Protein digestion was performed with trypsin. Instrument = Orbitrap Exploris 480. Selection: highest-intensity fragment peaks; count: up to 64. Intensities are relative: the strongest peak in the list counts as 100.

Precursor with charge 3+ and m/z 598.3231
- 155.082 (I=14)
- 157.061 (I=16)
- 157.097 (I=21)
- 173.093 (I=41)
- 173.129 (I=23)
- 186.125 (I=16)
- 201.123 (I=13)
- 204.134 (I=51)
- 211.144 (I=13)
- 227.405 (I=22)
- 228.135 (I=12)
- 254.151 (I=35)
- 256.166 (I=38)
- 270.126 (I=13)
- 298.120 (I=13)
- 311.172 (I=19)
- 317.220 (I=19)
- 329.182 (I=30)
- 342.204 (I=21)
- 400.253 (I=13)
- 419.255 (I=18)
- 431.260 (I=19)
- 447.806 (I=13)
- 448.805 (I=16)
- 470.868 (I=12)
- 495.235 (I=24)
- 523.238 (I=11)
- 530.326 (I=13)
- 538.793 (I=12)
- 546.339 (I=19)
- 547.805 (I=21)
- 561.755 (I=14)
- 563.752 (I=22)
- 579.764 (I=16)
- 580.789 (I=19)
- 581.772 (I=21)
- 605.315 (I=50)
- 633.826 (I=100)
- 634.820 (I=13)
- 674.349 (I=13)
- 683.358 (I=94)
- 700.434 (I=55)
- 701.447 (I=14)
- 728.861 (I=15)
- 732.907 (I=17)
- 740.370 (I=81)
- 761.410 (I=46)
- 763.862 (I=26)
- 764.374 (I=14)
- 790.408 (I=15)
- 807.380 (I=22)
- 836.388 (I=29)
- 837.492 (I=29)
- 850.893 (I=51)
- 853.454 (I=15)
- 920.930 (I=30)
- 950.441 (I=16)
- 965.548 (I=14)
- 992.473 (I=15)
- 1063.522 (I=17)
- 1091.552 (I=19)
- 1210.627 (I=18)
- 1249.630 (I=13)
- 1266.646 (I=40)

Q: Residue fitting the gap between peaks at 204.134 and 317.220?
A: The residue mass of leucine or isoleucine (L/I) is 113.084, which matches the gap of 113.086.

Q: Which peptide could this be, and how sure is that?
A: ATVGVVGN(+0.98)EQHGLVNLGK 95%

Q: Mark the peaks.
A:
- b(2)-H2O, 155.082
- int. VG, 157.097
- b(2), 173.093
- int. TV-CO, 173.129
- y(2)-H2O, 186.125
- int. TV, 201.123
- y(2), 204.134
- int. NL, 228.135
- b(3)-H2O, 254.151
- int. VGV, 256.166
- b(4)-H2O, 311.172
- y(3), 317.220
- b(4), 329.182
- y(7)-NH3++, 342.204
- y(8)++, 419.255
- y(4), 431.260
- y(5), 530.326
- y(10)-H2O++, 538.793
- y(10)++, 547.805
- y(11)++, 605.315
- y(12)++, 633.826
- y(13)-H2O++, 674.349
- y(13)++, 683.358
- y(7), 700.434
- y(14)++, 732.907
- y(15)++, 761.410
- y(8), 837.492
- y(9), 965.548
- y(12)-NH3, 1249.630
- y(12), 1266.646